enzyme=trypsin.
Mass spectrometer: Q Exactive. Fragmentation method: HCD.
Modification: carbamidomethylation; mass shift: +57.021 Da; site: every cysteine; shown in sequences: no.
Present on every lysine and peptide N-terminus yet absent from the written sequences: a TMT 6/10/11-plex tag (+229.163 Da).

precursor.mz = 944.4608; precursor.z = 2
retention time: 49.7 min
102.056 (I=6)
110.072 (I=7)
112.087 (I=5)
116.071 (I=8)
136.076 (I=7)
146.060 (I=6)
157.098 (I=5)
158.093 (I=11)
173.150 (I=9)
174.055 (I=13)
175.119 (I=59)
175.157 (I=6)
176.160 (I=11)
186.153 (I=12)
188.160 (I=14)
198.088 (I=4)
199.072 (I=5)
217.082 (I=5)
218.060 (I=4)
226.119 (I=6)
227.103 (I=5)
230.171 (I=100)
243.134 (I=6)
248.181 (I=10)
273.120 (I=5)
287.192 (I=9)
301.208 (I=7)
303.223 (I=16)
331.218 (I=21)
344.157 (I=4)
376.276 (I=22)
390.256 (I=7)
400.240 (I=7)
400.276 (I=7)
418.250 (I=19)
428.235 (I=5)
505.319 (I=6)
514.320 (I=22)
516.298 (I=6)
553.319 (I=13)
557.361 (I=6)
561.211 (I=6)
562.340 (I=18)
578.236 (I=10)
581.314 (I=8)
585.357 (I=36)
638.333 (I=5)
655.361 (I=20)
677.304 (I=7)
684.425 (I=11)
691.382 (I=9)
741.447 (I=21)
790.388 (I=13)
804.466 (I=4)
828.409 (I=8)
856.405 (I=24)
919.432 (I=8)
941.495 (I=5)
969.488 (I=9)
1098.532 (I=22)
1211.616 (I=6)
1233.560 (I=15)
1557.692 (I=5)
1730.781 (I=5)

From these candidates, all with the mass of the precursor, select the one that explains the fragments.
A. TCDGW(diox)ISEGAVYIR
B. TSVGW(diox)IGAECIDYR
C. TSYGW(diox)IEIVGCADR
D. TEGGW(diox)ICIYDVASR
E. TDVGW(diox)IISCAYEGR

C, sequence TSYGW(diox)IEIVGCADR. The b and y ions that match come to 3 for A, 4 for B, 14 for C, 3 for D and 3 for E.

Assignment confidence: probable
Fragment ions: 102.056 -> imm. E | 112.087 -> imm. R-17 | 136.076 -> imm. Y | 158.093 -> y1-17 | 175.119 -> y1 | 230.171 -> cleaved tag | 273.120 -> y2-17 | 303.223 -> a1 | 331.218 -> b1 | 344.157 -> y3-17 | 390.256 -> a2 | 400.240 -> b2-18 | 418.250 -> b2 | 553.319 -> a3 | 561.211 -> y5-17 | 578.236 -> y5 | 581.314 -> b3 | 638.333 -> b4 | 677.304 -> y6 | 790.388 -> y7 | 828.409 -> a5 | 856.405 -> b5 | 919.432 -> y8 | 941.495 -> a6 | 969.488 -> b6 | 1098.532 -> b7 | 1211.616 -> b8 | 1233.560 -> y10-17 | 1557.692 -> y13